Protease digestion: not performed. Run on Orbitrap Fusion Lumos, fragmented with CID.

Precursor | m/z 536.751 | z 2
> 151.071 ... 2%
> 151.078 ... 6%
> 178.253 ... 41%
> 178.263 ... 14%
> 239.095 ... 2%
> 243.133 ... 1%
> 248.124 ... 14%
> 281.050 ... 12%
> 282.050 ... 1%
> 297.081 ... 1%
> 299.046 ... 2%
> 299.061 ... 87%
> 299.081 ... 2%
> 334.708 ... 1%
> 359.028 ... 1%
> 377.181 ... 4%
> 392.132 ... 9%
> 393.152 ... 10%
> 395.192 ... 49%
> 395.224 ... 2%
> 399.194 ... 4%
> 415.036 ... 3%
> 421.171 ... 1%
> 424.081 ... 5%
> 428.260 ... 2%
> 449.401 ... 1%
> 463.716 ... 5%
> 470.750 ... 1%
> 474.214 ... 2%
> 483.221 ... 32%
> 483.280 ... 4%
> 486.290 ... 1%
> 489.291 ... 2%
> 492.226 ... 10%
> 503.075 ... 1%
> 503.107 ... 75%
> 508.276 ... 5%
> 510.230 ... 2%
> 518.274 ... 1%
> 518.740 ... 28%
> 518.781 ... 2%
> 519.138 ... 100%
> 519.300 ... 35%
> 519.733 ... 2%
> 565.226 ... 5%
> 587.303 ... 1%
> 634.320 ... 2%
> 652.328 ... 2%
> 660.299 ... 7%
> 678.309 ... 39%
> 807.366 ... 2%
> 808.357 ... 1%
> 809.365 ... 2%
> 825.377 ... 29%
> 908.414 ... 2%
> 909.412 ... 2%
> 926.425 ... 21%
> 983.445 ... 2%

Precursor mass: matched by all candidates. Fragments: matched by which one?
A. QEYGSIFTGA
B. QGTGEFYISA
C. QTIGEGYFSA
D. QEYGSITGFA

A

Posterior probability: 99%
Peak labels: [(248.124, "y3"), (377.181, "y4-H2O"), (395.192, "y4"), (421.171, "b3"), (508.276, "y5"), (565.226, "b5"), (634.320, "y7-H2O"), (652.328, "y7"), (660.299, "b6-H2O"), (678.309, "b6"), (807.366, "b7-H2O"), (808.357, "b7-NH3"), (825.377, "b7"), (908.414, "b8-H2O"), (909.412, "b8-H2O 13C"), (926.425, "b8"), (983.445, "b9")]